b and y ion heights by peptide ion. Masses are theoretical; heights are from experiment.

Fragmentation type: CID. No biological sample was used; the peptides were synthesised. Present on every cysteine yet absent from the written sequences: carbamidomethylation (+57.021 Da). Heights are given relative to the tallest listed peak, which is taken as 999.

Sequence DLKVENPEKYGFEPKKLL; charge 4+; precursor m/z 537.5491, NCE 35
179.110; I=1 [b3^2+]
187.144; I=13 [y3^2+]
229.118; I=76 [b2]
243.162; I=14 [y6^3+]
245.186; I=35 [y2]
251.192; I=5 [y4^2+]
292.185; I=9 [y7^3+]
293.166; I=6 [b5^2+]
299.718; I=710 [y5^2+]
311.192; I=7 [y8^3+]
350.187; I=13 [b6^2+]
357.213; I=42 [b3]
364.239; I=4 [y6^2+]
373.281; I=39 [y3]
398.714; I=15 [b7^2+]
406.212; I=25 [b10^3+]
408.245; I=56 [y10^3+]
425.219; I=14 [b11^3+]
437.773; I=38 [y7^2+]
451.259; I=15 [y11^3+]
456.282; I=113 [b4]
463.235; I=22 [b8^2+]
466.284; I=116 [y8^2+]
474.242; I=17 [b12^3+]
501.376; I=82 [y4]
517.256; I=50 [b13^3+]
521.624; I=137 [y13^3+]
527.282; I=18 [b9^2+]
547.816; I=162 [y9^2+]
549.607; I=24 [b14^3+]
564.638; I=103 [y14^3+]
585.324; I=140 [b5]
597.661; I=999 [y15^3+]
598.429; I=610 [y5]
608.814; I=20 [b10^2+]
611.863; I=320 [y10^2+]
635.004; I=305 [b16^3+]
637.325; I=31 [b11^2+]
672.698; I=202 [b17^3+]
676.385; I=58 [y11^2+]
699.367; I=165 [b6]
710.859; I=44 [b12^2+]
724.911; I=300 [y12^2+]
727.471; I=32 [y6]
775.380; I=253 [b13^2+]
781.932; I=158 [y13^2+]
796.420; I=10 [b7]
846.454; I=53 [y14^2+]
874.540; I=10 [y7]
887.954; I=21 [b15^2+]
895.988; I=30 [y15^2+]
925.463; I=50 [b8]
931.561; I=18 [y8]
952.002; I=3 [b16^2+]
960.035; I=1 [y16^2+]
1016.578; I=1 [y17^2+]
1053.557; I=11 [b9]
1094.625; I=16 [y9]
1216.621; I=1 [b10]
1222.719; I=1 [y10]
1420.711; I=1 [b12]
1549.753; I=2 [b13]

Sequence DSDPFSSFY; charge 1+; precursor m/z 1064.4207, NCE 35
318.093; I=1 [b3]
329.150; I=3 [y2]
415.146; I=4 [b4]
416.182; I=1 [y3]
503.214; I=11 [y4]
562.214; I=47 [b5]
649.246; I=78 [b6]
650.282; I=5 [y5]
736.278; I=275 [b7]
747.335; I=274 [y6]
862.362; I=46 [y7]
883.347; I=999 [b8]
949.394; I=2 [y8]

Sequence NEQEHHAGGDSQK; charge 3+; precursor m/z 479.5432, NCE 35
147.113; I=47 [y1]
244.093; I=59 [b2]
275.171; I=10 [y2]
296.140; I=8 [y6^2+]
331.659; I=81 [y7^2+]
362.203; I=162 [y3]
372.151; I=76 [b3]
388.160; I=123 [b6^2+]
400.188; I=281 [y8^2+]
423.678; I=117 [b7^2+]
452.189; I=56 [b8^2+]
468.718; I=999 [y9^2+]
501.194; I=30 [b4]
533.239; I=199 [y10^2+]
534.252; I=43 [y5]
538.213; I=168 [b10^2+]
581.729; I=42 [b11^2+]
591.273; I=194 [y6]
597.268; I=295 [y11^2+]
638.253; I=56 [b5]
645.758; I=14 [b12^2+]
661.790; I=222 [y12^2+]
662.310; I=222 [y7]
775.312; I=7 [b6]
799.369; I=26 [y8]

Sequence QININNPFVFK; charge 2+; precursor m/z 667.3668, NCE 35
242.150; I=65 [b2]
294.181; I=327 [y2]
356.193; I=46 [b3]
376.211; I=1 [y6^2+]
393.250; I=86 [y3]
433.232; I=1 [y7^2+]
469.277; I=77 [b4]
489.774; I=12 [y8^2+]
540.318; I=17 [y4]
546.795; I=136 [y9^2+]
583.320; I=34 [b5]
603.338; I=23 [y10^2+]
637.371; I=419 [y5]
697.363; I=39 [b6]
751.414; I=253 [y6]
794.416; I=3 [b7]
865.457; I=999 [y7]
941.484; I=15 [b8]
978.541; I=151 [y8]
1040.552; I=96 [b9]
1092.584; I=455 [y9]
1187.621; I=33 [b10]
1205.668; I=4 [y10]

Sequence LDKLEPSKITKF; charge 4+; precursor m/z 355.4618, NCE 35
147.594; I=1 [y2^2+]
166.086; I=21 [y1]
179.110; I=1 [b3^2+]
198.118; I=2 [y3^2+]
229.118; I=11 [b2]
235.652; I=1 [b4^2+]
254.660; I=38 [y4^2+]
274.169; I=34 [y7^3+]
294.181; I=5 [y2]
300.174; I=42 [b5^2+]
304.511; I=6 [b8^3+]
317.183; I=1 [y8^3+]
318.708; I=4 [y5^2+]
342.206; I=10 [b9^3+]
348.700; I=3 [b6^2+]
354.878; I=1 [y9^3+]
357.213; I=1 [b3]
362.224; I=3 [y6^2+]
392.216; I=40 [b7^2+]
395.229; I=27 [y3]
397.576; I=109 [y10^3+]
410.750; I=176 [y7^2+]
418.587; I=13 [b11^3+]
435.919; I=999 [y11^3+]
456.263; I=12 [b8^2+]
470.297; I=6 [b4]
475.271; I=3 [y8^2+]
508.313; I=13 [y4]
531.813; I=40 [y9^2+]
563.329; I=7 [b10^2+]
595.861; I=1 [y10^2+]
599.340; I=13 [b5]
636.408; I=4 [y5]
653.374; I=1 [y11^2+]
696.393; I=1 [b6]
723.440; I=1 [y6]
783.425; I=2 [b7]
820.493; I=2 [y7]

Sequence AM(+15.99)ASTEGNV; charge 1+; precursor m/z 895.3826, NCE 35
289.151; I=20 [y3]
290.117; I=53 [b3]
377.149; I=54 [b4]
418.193; I=64 [y4]
478.197; I=86 [b5]
519.241; I=276 [y5]
606.273; I=250 [y6]
607.239; I=492 [b6]
664.261; I=154 [b7]
677.310; I=532 [y7]
778.304; I=999 [b8]
824.345; I=172 [y8]

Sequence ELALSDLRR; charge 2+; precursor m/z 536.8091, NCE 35
175.119; I=226 [y1]
243.134; I=77 [b2]
280.169; I=20 [y4^2+]
314.171; I=167 [b3]
323.685; I=35 [y5^2+]
331.220; I=19 [y2]
380.227; I=110 [y6^2+]
415.746; I=195 [y7^2+]
427.255; I=143 [b4]
444.304; I=647 [y3]
449.753; I=4 [b8^2+]
472.288; I=999 [y8^2+]
514.287; I=21 [b5]
559.331; I=59 [y4]
629.314; I=577 [b6]
646.363; I=127 [y5]
742.398; I=151 [b7]
759.447; I=41 [y6]
830.484; I=51 [y7]
898.499; I=309 [b8]
943.568; I=2 [y8]

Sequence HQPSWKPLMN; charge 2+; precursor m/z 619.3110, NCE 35
264.101; I=11 [y2]
266.125; I=260 [b2]
318.648; I=2 [b5^2+]
363.178; I=1 [b3]
377.185; I=3 [y3]
394.710; I=2 [y6^2+]
431.222; I=7 [b7^2+]
438.226; I=6 [y7^2+]
450.210; I=6 [b4]
474.238; I=83 [y4]
486.752; I=6 [y8^2+]
487.764; I=11 [b8^2+]
550.781; I=48 [y9^2+]
553.284; I=58 [b9^2+]
602.333; I=99 [y5]
636.289; I=47 [b5]
764.384; I=60 [b6]
788.412; I=12 [y6]
861.437; I=2 [b7]
875.444; I=11 [y7]
972.497; I=999 [y8]
974.521; I=30 [b8]
1100.556; I=9 [y9]
1105.561; I=4 [b9]